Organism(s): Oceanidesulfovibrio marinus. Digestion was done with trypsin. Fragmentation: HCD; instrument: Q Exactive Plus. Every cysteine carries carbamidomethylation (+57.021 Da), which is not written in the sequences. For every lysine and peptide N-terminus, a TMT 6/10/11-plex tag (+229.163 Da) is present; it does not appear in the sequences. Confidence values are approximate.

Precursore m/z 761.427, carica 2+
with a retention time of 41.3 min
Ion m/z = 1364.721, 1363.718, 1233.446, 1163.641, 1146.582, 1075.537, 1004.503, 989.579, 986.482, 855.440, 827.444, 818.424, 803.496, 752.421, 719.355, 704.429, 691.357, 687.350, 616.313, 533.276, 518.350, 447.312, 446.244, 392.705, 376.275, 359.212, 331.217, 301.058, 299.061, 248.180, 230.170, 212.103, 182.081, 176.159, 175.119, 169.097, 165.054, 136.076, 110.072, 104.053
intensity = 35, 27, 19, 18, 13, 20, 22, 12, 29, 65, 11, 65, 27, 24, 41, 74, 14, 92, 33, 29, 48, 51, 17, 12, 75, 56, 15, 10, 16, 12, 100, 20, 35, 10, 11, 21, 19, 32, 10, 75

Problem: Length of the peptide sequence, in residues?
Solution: Peptide length = 9 residues.

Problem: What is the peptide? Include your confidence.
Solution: ESSWVWAAK
Certainty: 99%
Alternatives: none found

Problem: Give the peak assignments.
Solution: y1 at 376.28, y2 at 447.31, y3 at 518.35, y4 at 704.43, y5 at 803.50, y6 at 989.58, y8 at 1163.64, b1 at 359.21, b2 at 446.24, b3 at 533.28, b4 at 719.36, b5 at 818.42, b6 at 1004.50, b7 at 1075.54, b8 at 1146.58, a1 at 331.22, a4 at 691.36, prec-H2O^2 at 752.42, whole tag at 230.17